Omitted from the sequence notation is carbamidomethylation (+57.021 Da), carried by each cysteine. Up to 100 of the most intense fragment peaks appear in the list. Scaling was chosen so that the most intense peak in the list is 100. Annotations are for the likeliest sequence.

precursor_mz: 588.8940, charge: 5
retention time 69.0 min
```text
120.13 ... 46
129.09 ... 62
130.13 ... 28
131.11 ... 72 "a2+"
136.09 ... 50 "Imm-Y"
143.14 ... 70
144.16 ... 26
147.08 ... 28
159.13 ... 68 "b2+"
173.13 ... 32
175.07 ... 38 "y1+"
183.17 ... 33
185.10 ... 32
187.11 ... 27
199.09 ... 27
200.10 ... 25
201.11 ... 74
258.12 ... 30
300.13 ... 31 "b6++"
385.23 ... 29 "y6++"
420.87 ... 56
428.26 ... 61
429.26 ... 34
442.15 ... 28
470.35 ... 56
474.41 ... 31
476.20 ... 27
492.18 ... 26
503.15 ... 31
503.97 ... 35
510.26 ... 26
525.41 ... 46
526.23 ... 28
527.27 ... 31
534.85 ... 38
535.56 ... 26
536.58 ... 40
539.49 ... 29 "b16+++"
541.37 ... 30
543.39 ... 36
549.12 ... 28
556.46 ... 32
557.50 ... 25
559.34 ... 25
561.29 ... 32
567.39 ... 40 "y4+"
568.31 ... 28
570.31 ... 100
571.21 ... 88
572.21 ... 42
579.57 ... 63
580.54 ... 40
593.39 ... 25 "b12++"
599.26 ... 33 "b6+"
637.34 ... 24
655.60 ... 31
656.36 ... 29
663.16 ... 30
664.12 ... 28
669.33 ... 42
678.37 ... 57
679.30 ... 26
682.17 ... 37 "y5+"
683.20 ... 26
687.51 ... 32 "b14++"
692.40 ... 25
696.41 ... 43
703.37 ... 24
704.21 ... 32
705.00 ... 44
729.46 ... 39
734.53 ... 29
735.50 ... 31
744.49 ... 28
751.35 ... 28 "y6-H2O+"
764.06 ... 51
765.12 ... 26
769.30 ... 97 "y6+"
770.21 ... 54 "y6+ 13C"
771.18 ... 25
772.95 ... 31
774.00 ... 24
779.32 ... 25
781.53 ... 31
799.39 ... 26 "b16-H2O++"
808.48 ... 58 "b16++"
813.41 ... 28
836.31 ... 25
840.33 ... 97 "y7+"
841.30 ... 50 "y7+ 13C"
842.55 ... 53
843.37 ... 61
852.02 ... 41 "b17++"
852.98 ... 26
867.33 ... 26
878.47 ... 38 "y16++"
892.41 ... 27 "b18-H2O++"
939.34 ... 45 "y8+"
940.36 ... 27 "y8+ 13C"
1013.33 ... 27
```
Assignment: SASSEHPAAHPLSTLESVAEVASDYTKR
Estimated confidence: very strong
Modified residues: none
Calculated mass: 2939.4261 Da
Precursor error: +2.6 ppm
Intensity explained: 28%
Bond coverage: 12 of 27
Order not fixed by the main ion series: S1-A2, S3-H6, P7-L12, S13-T14, L15-E16, V18-E20, Y25-K27

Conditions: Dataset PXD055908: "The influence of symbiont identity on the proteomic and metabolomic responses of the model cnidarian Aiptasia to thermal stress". The sample analysed here came from Exaiptasia diaphana. Sample conditions: material: host tissue fraction (symbionts removed). Proteins were subjected to digestion with trypsin. Spectra were recorded on Orbitrap Fusion Lumos using HCD fragmentation. Fragment m/z values are accurate only to about 0.5.